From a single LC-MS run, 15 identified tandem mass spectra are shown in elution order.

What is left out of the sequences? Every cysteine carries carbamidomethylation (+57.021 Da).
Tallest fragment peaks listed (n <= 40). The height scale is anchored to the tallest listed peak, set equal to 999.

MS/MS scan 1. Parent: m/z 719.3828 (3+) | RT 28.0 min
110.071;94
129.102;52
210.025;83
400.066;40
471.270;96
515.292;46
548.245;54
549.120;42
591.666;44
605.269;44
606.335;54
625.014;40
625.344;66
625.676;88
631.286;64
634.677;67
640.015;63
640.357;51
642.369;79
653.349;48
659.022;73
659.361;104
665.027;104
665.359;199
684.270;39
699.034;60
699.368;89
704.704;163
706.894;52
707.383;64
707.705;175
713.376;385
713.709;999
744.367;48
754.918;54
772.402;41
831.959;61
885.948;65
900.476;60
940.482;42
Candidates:
1. KTREGNVRVSRELPGHTGY, probability 0.90
Modifications: none | Formula: C91H150N32O29 | Precursor error: +0.9 ppm | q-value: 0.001 | Neutral mass: 2155.127 Da
Peak labels: Imm-H at 110.07; b8++ at 471.27; b4 at 515.29; y6 at 631.29; b11++ at 642.37; b12++ at 706.89; prec-H2O+++ at 713.38; prec-NH3+++ at 713.71; y7 at 744.37; b13-NH3++ at 754.92; b15-NH3++ at 831.96; y16++ at 885.95; b16-NH3++ at 900.48

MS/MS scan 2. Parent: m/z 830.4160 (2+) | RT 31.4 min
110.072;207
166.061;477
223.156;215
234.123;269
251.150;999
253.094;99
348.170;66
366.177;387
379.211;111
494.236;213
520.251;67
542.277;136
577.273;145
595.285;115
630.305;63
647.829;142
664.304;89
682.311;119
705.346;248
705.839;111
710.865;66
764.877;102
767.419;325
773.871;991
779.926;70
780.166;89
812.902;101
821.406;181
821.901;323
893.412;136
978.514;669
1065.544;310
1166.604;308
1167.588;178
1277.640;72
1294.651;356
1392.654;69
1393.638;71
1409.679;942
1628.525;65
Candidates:
1. IHDQTSPNPKYRGF, probability 0.99
Modifications: none | Formula: C74H110N22O22 | Precursor error: +0.6 ppm | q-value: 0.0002 | Taxon: Homo sapiens | Neutral mass: 1658.817 Da
Peak labels: Imm-H at 110.07; a2 at 223.16; b2 at 251.15; int(HD) at 253.09; b3-H2O at 348.17; b3 at 366.18; y3 at 379.21; b4 at 494.24; y4 at 542.28; b5-H2O at 577.27; b5 at 595.29; y11++ at 647.83; b6-H2O at 664.30; b6 at 682.31; y12++ at 705.35; y13-H2O++ at 764.88; y6 at 767.42; y13++ at 773.87; prec-H2O++ at 821.41; prec-NH3++ at 821.90; b8 at 893.41; y8 at 978.51; y9 at 1065.54; y10 at 1166.60; y11-NH3 at 1277.64; y11 at 1294.65; y12-NH3 at 1392.65; y12 at 1409.68

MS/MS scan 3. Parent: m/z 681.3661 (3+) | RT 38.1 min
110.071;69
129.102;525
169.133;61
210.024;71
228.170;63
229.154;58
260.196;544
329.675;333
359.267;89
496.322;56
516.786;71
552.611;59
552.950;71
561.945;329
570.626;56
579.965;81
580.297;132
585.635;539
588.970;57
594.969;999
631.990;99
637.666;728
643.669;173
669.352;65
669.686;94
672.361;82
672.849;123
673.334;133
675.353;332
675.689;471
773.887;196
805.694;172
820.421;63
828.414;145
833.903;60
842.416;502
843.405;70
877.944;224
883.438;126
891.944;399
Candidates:
1. VRMRDLSSSEKQEHVKL, probability 0.90
Modifications: none | Formula: C85H148N28O28S | Precursor error: +1.3 ppm | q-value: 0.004 | Taxon: Homo sapiens | Neutral mass: 2041.076 Da
Peak labels: Imm-H at 110.07; y2 at 260.20; b5++ at 329.68; y3 at 359.27; y4 at 496.32; prec-H2O+++ at 675.35; prec-NH3+++ at 675.69; b13++ at 773.89; b14-NH3++ at 833.90; b14++ at 842.42; b15-NH3++ at 883.44; b15++ at 891.94

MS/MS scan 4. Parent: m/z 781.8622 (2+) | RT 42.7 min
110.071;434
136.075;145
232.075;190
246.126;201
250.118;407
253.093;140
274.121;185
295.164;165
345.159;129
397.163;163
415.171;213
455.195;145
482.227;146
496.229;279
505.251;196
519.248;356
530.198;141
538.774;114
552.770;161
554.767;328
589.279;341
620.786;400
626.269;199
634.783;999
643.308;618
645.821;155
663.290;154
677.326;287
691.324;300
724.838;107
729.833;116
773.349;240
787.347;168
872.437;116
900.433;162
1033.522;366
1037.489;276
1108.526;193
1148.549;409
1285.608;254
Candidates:
1. NYHDTRIHACLY, probability 0.99
Modifications: only the fixed ones | Formula: C68H99N21O20S | Precursor error: +0.2 ppm | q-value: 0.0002 | Taxon: Homo sapiens | Neutral mass: 1561.710 Da
Peak labels: Imm-H at 110.07; Imm-Y at 136.08; int(AC) at 232.08; int(CL-CO) at 246.13; a2 at 250.12; int(HD) at 253.09; int(CL) at 274.12; y2 at 295.16; int(ACL) at 345.16; b3-H2O at 397.16; b3 at 415.17; y3 at 455.20; b8++ at 519.25; b4 at 530.20; b9++ at 554.77; b10-NH3++ at 626.27; b10++ at 634.78; y10++ at 643.31; y5 at 663.29; b11++ at 691.32; y11++ at 724.84; prec-NH3++ at 773.35; b6 at 787.35; a7 at 872.44; b7 at 900.43; y8 at 1033.52; b8 at 1037.49; b9 at 1108.53; y9 at 1148.55; y10 at 1285.61

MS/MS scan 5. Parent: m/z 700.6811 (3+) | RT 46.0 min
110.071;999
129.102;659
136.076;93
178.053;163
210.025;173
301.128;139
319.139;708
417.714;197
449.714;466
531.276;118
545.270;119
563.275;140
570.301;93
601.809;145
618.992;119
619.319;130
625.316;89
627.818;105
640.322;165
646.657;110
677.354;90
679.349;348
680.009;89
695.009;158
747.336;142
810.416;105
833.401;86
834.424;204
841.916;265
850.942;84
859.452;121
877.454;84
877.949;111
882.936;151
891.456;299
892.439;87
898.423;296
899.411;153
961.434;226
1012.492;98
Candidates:
1. IRTHM(+15.99)QDLKDVTNNVHY, probability 0.90
Modifications: oxidation on M5 | Formula: C89H142N28O29S | Precursor error: -0.2 ppm | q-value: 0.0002 | Taxon: Homo sapiens | Neutral mass: 2099.021 Da
Peak labels: Imm-H at 110.07; Imm-Y at 136.08; y2-H2O at 301.13; y2 at 319.14; b7++ at 449.71; y9++ at 545.27; b9++ at 570.30; y10++ at 601.81; b10++ at 627.82; b11++ at 677.35; prec-CH4SO+++ at 679.35; prec-NH3+++ at 695.01; y6 at 747.34; b14-NH3++ at 833.40; b7-CH4SO at 834.42; b14++ at 841.92; b15-NH3++ at 882.94; b15++ at 891.46; b7 at 898.42; y8 at 961.43

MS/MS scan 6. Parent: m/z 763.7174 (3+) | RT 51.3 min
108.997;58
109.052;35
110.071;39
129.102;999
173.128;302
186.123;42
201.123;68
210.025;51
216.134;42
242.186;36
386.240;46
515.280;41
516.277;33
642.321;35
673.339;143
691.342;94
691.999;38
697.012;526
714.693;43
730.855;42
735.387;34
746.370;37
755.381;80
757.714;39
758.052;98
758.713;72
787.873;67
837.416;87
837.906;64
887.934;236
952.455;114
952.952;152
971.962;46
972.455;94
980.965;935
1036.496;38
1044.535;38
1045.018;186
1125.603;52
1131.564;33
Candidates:
1. SLKGETVNDCHAEIISRRGF, probability 0.90
Modifications: only the fixed ones | Formula: C96H157N31O32S | Precursor error: -1.2 ppm | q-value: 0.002 | Taxon: Homo sapiens | Neutral mass: 2288.130 Da
Peak labels: Imm-H at 110.07; a2 at 173.13; int(KG) at 186.12; b2 at 201.12; int(LK) at 242.19; b4 at 386.24; b5 at 515.28; y9-NH3++ at 516.28; y11++ at 673.34; y18+++ at 697.01; y12++ at 730.86; prec-H2O+++ at 757.71; prec-NH3+++ at 758.05; y13++ at 787.87; y14++ at 837.42; y15++ at 887.93; y16++ at 952.46; y16++ isotope at 952.95; y17-H2O++ at 971.96; y17-NH3++ at 972.46; y17++ at 980.97; y18-NH3++ at 1036.50; y18++ at 1045.02

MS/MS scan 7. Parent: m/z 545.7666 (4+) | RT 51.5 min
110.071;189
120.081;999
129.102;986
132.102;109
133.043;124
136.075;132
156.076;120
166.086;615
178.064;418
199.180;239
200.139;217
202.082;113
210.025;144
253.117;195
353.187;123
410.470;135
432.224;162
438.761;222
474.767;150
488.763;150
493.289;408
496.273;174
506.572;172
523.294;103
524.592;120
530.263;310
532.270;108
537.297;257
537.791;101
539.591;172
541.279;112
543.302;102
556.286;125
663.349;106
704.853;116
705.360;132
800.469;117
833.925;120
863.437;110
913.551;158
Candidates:
1. KQVHPDTGISSKAM(+15.99)GIM(+15.99)NSF, probability 0.90
Modifications: oxidation on M14 and oxidation on M17 | Formula: C92H150N26O31S2 | Precursor error: -1.3 ppm | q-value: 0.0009 | Neutral mass: 2179.037 Da
Peak labels: Imm-H at 110.07; b2-H2O++ at 120.08; y1 at 166.09; y2 at 253.12; b6++ at 353.19; b8++ at 432.22; b9++ at 488.76; b4 at 493.29; b10++ at 532.27; b16+++ at 556.29; b6 at 705.36; b16++ at 833.93; b8 at 863.44

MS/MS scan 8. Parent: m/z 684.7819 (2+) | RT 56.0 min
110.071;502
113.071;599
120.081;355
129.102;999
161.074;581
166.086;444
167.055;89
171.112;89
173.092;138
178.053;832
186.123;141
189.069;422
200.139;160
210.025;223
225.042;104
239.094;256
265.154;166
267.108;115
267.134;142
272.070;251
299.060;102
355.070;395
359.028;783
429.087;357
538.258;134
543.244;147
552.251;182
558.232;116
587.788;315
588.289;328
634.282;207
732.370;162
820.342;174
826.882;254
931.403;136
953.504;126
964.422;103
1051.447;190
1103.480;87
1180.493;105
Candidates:
1. GMESCGIHETTF, probability 0.99
Modifications: only the fixed ones | Formula: C56H85N15O21S2 | Precursor error: +0.5 ppm | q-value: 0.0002 | Neutral mass: 1367.549 Da
Peak labels: Imm-H at 110.07; Imm-F at 120.08; a2 at 161.07; y1 at 166.09; b2 at 189.07; y2 at 267.13; y5 at 634.28; y8 at 964.42; y9 at 1051.45; y10 at 1180.49

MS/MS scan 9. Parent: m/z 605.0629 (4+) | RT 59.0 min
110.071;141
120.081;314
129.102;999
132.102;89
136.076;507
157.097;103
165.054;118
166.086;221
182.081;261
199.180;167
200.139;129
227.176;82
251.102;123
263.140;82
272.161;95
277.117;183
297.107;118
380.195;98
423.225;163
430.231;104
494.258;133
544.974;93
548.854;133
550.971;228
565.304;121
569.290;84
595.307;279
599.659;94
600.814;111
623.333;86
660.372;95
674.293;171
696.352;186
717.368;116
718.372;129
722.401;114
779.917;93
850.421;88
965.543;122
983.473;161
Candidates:
1. VGNKCDLTTKKVVDYTTAKEF, probability 0.99
Modifications: only the fixed ones | Formula: C106H173N27O35S | Precursor error: -3.4 ppm | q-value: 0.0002 | Taxon: Homo sapiens | Neutral mass: 2416.222 Da
Peak labels: Imm-F at 120.08; a2 at 129.10; Imm-Y at 136.08; b2 at 157.10; y1 at 166.09; int(AK) at 200.14; y2-H2O at 277.12; y3 at 423.23; int(TAKE) at 430.23; y4 at 494.26; y5 at 595.31; prec-NH3++++ at 600.81; b11++ at 623.33; b6 at 674.29; y6 at 696.35; b13++ at 722.40; b14++ at 779.92

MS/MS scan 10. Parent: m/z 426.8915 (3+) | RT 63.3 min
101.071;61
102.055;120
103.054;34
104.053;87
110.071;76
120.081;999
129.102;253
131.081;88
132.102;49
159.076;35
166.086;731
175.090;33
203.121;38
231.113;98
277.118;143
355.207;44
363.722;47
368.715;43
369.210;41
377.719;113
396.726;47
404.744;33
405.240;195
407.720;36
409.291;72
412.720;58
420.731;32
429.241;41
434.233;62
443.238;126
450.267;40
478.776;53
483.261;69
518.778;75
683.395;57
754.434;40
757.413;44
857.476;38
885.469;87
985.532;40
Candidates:
1. RKNGVQAMVEF, probability 0.90
Modifications: none | Formula: C55H91N17O16S | Precursor error: -1.9 ppm | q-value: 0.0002 | Taxon: Homo sapiens | Neutral mass: 1277.653 Da
Peak labels: Imm-Q at 101.07; Imm-E at 102.06; Imm-M at 104.05; Imm-F at 120.08; y1 at 166.09; y2-H2O at 277.12; b7-H2O++ at 368.72; b7-NH3++ at 369.21; b7++ at 377.72; b8-H2O++ at 434.23; b8++ at 443.24; b6 at 683.40; b7 at 754.43; a8 at 857.48; b8 at 885.47

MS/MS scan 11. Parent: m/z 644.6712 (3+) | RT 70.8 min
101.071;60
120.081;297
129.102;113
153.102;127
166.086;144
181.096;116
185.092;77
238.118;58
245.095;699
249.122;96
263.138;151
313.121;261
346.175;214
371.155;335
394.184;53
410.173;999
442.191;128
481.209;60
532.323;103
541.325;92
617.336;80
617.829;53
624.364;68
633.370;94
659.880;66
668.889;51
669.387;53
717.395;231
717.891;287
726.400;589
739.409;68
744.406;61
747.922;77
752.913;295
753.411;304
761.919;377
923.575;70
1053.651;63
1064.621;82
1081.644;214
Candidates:
1. QGGAKRVIISAPSADAPM(+15.99)F, probability 0.90
Modifications: oxidation on M18 | Formula: C84H138N24O26S | Precursor error: -0.9 ppm | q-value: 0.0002 | Taxon: Homo sapiens | Neutral mass: 1930.992 Da
Peak labels: a1 at 101.07; Imm-F at 120.08; y1 at 166.09; int(PS) at 185.09; int(PM(+15.99)) at 245.10; y2-CH4SO at 249.12; y2 at 313.12; y3-CH4SO at 346.18; int(PSAD) at 371.16; y3 at 410.17; int(PSADA) at 442.19; y4 at 481.21; b11-H2O++ at 532.32; b11++ at 541.33; b13-H2O++ at 624.36; b13++ at 633.37; b14-H2O++ at 659.88; b14++ at 668.89; b14++ isotope at 669.39; b15-H2O++ at 717.40; b15-NH3++ at 717.89; b15++ at 726.40; b16-H2O++ at 752.91; b16-NH3++ at 753.41; b16++ at 761.92; b9 at 923.58; a11 at 1053.65; b11-NH3 at 1064.62; b11 at 1081.64

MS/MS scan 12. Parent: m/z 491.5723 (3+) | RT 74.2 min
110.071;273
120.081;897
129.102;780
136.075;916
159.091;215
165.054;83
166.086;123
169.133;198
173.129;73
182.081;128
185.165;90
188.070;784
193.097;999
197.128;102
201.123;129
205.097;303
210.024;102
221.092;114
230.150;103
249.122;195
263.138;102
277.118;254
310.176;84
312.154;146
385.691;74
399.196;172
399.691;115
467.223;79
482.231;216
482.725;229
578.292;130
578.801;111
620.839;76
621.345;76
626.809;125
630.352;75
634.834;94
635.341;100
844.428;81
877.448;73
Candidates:
1. GYFEVTHDITKY, probability 0.90
Modifications: none | Formula: C69H97N15O21 | Precursor error: -2.2 ppm | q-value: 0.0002 | Taxon: Homo sapiens | Neutral mass: 1471.695 Da
Peak labels: Imm-H at 110.07; Imm-F at 120.08; Imm-Y at 136.08; int(VT-CO) at 173.13; y1 at 182.08; a2 at 193.10; int(VT) at 201.12; b2 at 221.09; int(TK) at 230.15; int(FE-CO) at 249.12; int(FE) at 277.12; y2 at 310.18; int(EVTH) at 467.22; y10++ at 626.81

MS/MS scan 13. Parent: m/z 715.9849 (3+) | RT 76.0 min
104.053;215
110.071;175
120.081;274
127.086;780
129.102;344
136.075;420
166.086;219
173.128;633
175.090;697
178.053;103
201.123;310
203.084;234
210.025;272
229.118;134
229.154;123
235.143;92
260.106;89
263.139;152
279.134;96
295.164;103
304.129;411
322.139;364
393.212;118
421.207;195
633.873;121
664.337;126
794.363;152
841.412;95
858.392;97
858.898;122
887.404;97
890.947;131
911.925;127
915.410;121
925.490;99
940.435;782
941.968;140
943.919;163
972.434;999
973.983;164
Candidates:
1. AMGGGGGASFDRAIEM(+15.99)ERGNF, probability 0.90
Modifications: oxidation on M16 | Formula: C88H136N28O31S2 | Precursor error: -1.8 ppm | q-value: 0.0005 | Taxon: Homo sapiens | Neutral mass: 2144.933 Da
Peak labels: Imm-M at 104.05; Imm-F at 120.08; y1 at 166.09; a2 at 175.09; b2 at 203.08; b3 at 260.11; y13++ at 794.36; y15++ at 858.39; y15++ isotope at 858.90; y18-CH4SO++ at 911.93; y17++ at 915.41; y19-CH4SO++ at 940.44; y18++ at 943.92; y19++ at 972.43

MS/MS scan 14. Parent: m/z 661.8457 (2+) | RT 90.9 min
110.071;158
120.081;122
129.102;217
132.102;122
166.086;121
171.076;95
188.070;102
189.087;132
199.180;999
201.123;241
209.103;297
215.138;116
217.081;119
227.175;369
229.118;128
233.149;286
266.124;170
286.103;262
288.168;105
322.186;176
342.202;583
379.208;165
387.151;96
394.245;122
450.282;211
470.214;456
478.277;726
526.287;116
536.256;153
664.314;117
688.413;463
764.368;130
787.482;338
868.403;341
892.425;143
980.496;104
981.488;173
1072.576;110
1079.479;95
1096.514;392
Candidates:
1. ILDLGNNIHQW, probability 0.90
Modifications: none | Formula: C60H91N17O17 | Precursor error: -0.8 ppm | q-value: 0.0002 | Taxon: Homo sapiens | Neutral mass: 1321.677 Da
Peak labels: Imm-H at 110.07; a2 at 199.18; b2 at 227.18; b3 at 342.20; int(IHQ) at 379.21; y3 at 470.21; y7 at 868.40; y8 at 981.49; y9-NH3 at 1079.48; y9 at 1096.51

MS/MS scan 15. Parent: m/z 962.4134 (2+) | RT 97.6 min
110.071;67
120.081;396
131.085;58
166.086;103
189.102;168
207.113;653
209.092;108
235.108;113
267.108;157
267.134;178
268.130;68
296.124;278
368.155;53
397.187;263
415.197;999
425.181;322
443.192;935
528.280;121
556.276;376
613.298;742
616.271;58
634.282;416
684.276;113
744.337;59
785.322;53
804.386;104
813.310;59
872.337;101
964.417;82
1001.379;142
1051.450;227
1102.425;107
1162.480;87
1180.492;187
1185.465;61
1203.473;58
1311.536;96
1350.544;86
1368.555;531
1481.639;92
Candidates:
1. (-17.03)-QPSFLGMESCGIHETTF, probability 0.99
Modifications: cyclisation to pyroglutamate on the N-terminus | Formula: C84H122N20O28S2 | Precursor error: -2.9 ppm | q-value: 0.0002 | Neutral mass: 1922.812 Da
Peak labels: Imm-H at 110.07; Imm-F at 120.08; y1 at 166.09; int(SF-CO) at 207.11; b2 at 209.09; int(SF) at 235.11; int(HE) at 267.11; y2 at 267.13; a3 at 268.13; b3 at 296.12; int(HET) at 368.16; a4 at 415.20; b4-H2O at 425.18; b4 at 443.19; a5 at 528.28; b5 at 556.28; b6 at 613.30; y5-H2O at 616.27; y5 at 634.28; b7 at 744.34; y7 at 804.39; y8 at 964.42; y9 at 1051.45; b10-H2O at 1102.43; y10-H2O at 1162.48; y10 at 1180.49; y11 at 1311.54; y12-H2O at 1350.54; y12 at 1368.56; y13 at 1481.64

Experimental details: The analysed material came from Homo sapiens. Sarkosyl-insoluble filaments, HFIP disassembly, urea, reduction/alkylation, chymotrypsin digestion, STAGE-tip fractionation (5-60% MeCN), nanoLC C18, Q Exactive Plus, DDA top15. Sample conditions: material: prefrontal cortex, sarkosyl-insoluble filament extract; clinical group: FTLD-TDP type C; extract: sarkosyl-insoluble, chymotrypsin digest; fraction: 4. Protease: chymotrypsin. MS instrument: Q Exactive Plus | fragmentation: HCD.